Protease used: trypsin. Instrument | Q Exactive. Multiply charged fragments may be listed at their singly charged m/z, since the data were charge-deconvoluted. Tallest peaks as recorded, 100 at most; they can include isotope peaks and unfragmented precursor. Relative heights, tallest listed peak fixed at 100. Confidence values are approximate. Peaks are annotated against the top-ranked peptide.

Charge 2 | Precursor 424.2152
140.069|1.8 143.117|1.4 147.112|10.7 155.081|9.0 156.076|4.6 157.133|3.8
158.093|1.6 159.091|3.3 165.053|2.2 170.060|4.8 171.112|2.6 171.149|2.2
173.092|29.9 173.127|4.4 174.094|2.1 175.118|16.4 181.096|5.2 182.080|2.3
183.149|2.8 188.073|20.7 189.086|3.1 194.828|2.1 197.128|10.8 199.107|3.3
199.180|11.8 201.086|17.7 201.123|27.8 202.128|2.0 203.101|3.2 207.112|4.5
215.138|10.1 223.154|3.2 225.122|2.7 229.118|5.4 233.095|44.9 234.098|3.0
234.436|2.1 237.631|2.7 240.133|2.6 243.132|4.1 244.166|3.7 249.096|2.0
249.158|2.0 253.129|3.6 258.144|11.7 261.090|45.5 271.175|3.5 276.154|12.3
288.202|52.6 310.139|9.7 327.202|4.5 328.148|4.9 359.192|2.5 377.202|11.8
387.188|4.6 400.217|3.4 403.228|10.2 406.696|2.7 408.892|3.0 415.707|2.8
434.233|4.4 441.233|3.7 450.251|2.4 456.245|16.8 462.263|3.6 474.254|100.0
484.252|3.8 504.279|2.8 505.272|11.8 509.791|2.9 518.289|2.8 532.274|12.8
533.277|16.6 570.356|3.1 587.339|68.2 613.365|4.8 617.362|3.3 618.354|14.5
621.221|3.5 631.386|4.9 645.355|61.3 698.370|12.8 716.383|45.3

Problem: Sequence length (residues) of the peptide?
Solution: 7 residues long.

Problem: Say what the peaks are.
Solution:
147.11	y1
276.15	y2
377.20	y3
474.25	y4
237.63	y4++
587.34	y5
716.38	y6
261.09	b2
258.14	y2-H2O
359.19	y3-H2O
456.25	y4-H2O
229.12	y4-NH3++
698.37	y6-H2O
233.10	a2
171.11	int PT-CO
181.10	int PT-H2O
199.11	int PT
215.14	int EL-CO
225.12	int EL-H2O
243.13	int EL
310.14	int PTE-H2O
328.15	int PTE
441.23	int ELPT
234.10	a2 M+1

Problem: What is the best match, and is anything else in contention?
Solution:
- MELPTEK (prob. 99%)

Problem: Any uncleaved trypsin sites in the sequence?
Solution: It has none.

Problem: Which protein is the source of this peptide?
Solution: Microtubule-associated protein 4 (MAP4, P27816), residues 306 to 312.

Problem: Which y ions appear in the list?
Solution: y1, y2, y3, y4, y5 and y6.